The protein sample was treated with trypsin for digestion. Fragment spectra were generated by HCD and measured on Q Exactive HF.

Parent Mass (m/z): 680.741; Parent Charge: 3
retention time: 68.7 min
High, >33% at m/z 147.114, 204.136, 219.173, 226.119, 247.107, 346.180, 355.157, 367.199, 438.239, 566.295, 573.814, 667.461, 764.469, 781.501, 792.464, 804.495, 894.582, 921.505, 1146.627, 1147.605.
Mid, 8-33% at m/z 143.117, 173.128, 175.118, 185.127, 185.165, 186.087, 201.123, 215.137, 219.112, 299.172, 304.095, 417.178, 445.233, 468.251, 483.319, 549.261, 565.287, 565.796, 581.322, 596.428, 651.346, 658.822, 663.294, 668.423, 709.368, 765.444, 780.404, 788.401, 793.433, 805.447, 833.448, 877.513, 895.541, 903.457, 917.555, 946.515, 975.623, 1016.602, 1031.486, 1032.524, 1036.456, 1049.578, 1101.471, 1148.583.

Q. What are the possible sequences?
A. KQLLLANLPQELLQAYGK (near certain)

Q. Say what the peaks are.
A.
| m/z | ion |
|---|---|
| 147.114 | y1 |
| 204.136 | y2 |
| 367.199 | y3 |
| 438.239 | y4 |
| 566.295 | y5 |
| 792.464 | y7 |
| 921.505 | y8 |
| 1049.578 | y9 |
| 1146.627 | y10 |
| 573.814 | y10^2 |
| 596.428 | b5 |
| 667.461 | b6 |
| 781.501 | b7 |
| 894.582 | b8 |
| 549.261 | y5-NH3 |
| 1032.524 | y9-NH3 |
| 764.469 | b7-NH3 |
| 186.087 | internal-AN |
| 226.119 | internal-PQ |
| 299.172 | internal-LAN |
| 468.251 | internal-LPQE |

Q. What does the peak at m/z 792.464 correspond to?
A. The peak at m/z 792.464 belongs to y7, i.e. the last 7 residues (LLQAYGK), charge 1+.

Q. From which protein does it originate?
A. 11-beta-hydroxysteroid dehydrogenase type 2 (HSD11B2, P80365), residues 280 to 297.

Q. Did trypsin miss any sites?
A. Yes, 1; the enzyme did not cut after K1.